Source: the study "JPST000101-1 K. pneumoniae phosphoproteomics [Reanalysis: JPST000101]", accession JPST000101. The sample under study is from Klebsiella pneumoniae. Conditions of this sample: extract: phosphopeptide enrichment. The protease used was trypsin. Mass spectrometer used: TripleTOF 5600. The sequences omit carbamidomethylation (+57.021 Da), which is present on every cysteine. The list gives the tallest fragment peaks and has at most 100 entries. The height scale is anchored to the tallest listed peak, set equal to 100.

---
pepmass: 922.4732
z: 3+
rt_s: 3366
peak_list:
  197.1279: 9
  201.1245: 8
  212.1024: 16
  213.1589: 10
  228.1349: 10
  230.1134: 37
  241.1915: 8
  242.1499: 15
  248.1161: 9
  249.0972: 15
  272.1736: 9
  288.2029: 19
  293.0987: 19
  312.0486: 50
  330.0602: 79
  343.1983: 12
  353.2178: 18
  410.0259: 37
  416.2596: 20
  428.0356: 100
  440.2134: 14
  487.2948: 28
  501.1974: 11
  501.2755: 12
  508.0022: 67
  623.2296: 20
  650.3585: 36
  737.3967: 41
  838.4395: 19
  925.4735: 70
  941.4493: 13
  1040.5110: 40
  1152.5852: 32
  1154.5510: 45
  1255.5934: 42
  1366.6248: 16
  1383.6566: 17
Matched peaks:
y_8 925.4735
y_10 1154.5510
y_11 1255.5934
y_6 737.3967
y_9 1040.5110
internal QT 230.1134
y_5 650.3585
b_12-H2O 1152.5852
y_4 487.2948
y_3 416.2596
y_2 288.2029
y_7 838.4395
b_4-H2O 353.2178
y_12 1383.6566
internal QT-H2O 212.1024
y_12-NH3 1366.6248
internal LQ 242.1499
internal LQT 343.1983
b_2 213.1589
internal IN 228.1349
Call: LVGTINAGEEVSVLQTNDSTSYAQIR
Conf.: high
Mods: none | Elemental formula: C117H193N33O44 | Precursor mass error: +3.6 ppm | Explained intensity: 53% | Precursor neutral mass: 2764.398 Da